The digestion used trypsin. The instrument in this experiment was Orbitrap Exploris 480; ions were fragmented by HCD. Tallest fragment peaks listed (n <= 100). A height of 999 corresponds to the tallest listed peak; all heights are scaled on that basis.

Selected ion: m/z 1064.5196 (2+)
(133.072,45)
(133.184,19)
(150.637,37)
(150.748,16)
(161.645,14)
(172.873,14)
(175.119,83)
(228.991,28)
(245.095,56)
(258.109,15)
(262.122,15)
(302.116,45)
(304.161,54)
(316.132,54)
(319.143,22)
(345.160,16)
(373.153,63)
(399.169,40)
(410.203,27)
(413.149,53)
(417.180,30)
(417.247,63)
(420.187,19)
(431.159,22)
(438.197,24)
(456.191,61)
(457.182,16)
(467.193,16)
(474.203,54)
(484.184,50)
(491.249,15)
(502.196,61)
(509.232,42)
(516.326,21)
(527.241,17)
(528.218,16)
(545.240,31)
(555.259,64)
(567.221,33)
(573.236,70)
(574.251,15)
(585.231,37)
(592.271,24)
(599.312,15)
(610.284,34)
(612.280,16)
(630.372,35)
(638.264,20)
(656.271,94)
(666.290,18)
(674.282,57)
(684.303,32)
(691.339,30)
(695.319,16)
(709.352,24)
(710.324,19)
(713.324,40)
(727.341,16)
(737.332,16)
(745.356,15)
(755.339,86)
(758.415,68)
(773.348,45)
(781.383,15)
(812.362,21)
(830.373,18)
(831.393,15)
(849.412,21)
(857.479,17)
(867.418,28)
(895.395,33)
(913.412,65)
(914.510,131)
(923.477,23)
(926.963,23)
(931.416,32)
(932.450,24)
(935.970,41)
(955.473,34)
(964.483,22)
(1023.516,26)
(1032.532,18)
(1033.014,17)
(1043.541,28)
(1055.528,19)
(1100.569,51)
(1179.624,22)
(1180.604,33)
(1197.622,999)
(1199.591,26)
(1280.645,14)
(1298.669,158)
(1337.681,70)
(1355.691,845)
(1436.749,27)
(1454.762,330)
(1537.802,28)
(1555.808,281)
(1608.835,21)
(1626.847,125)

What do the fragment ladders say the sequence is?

Precursor m/z 1064.5196, charge 2+, neutral mass 2127.025 Da.

The y-ion series, read from the C-terminus, with a start of 19.018 (water plus a proton):
y1 175.119: +156.101 = R
y2 304.161: +129.042 = E
y3 417.247: +113.086 = L/I
y 758.415: +341.168 = a gap that this step does not resolve
y 857.479: +99.064 = V
y 914.510: +57.031 = G
y 1043.541: +129.031 = E
y 1100.569: +57.028 = G
y 1197.622: +97.053 = P
y 1298.669: +101.047 = T
y 1355.691: +57.022 = G
y 1454.762: +99.071 = V
y 1555.808: +101.046 = T
y 1626.847: +71.039 = A
Gap between the last y ion and the whole peptide (MH+): 501.18 = a gap that this step does not resolve

b series from the N-terminal end, starting value H+ (1.007):
b 258.109: +257.102 = a gap that fits A + W, or C(+57.02) + P, or E + Q (order open)
b 502.196: +244.087 = a gap that fits D + E, or M(+15.99) + P (order open)
b 573.236: +71.040 = A
b 674.282: +101.046 = T
b 773.348: +99.066 = V
b 830.373: +57.025 = G
b 931.416: +101.043 = T

Result: [257.102 Da][244.087 Da]ATVGTPGEGV[341.168 Da]LER, incomplete where a mass is shown. L stands for leucine or isoleucine, which have the same mass.

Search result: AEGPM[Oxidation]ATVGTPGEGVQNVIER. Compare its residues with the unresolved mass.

AEG accounts for the 257.102 gap (calc. 257.101).
PM[Oxidation] accounts for the 244.087 gap (calc. 244.088).
QNV accounts for the 341.168 gap (calc. 341.170).
Its calculated mass is 2127.027 Da, and the precursor gives 2127.025.

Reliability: high
What each peak is: 175.119 is y(1); 245.095 is internal PM[Oxidation]; 258.109 is b(3); 302.116 is internal GPM[Oxidation]; 304.161 is y(2); 316.132 is internal PM[Oxidation]A; 373.153 is internal GPM[Oxidation]A; 417.180 is internal PM[Oxidation]AT; 417.247 is y(3); 431.159 is internal EGPM[Oxidation]; 438.197 is b(5)-CH4SO; 474.203 is a(5); 484.184 is b(5)-H2O; 502.196 is b(5); 509.232 is b(6)-CH4SO; 545.240 is a(6); 573.236 is b(6); 599.312 is y(11)^2+; 610.284 is b(7)-CH4SO; 656.271 is b(7)-H2O; 674.282 is b(7); 709.352 is b(8)-CH4SO; 745.356 is a(8); 755.339 is b(8)-H2O; 758.415 is y(6); 773.348 is b(8); 812.362 is b(9)-H2O; 830.373 is b(9); 857.479 is y(7); 867.418 is b(10)-CH4SO; 913.412 is b(10)-H2O; 914.510 is y(8); 926.963 is y(18)-H2O^2+; 931.416 is b(10); 935.970 is y(18)^2+; 955.473 is y(19)-H2O^2+; 964.483 is y(19)^2+; 1043.541 is y(9); 1055.528 is parent-H2O^2+; 1100.569 is y(10); 1179.624 is y(11)-H2O; 1180.604 is y(11)-NH3; 1197.622 is y(11); 1280.645 is y(12)-H2O; 1298.669 is y(12); 1337.681 is y(13)-H2O; 1355.691 is y(13); 1436.749 is y(14)-H2O; 1454.762 is y(14); 1537.802 is y(15)-H2O; 1555.808 is y(15); 1608.835 is y(16)-H2O; 1626.847 is y(16)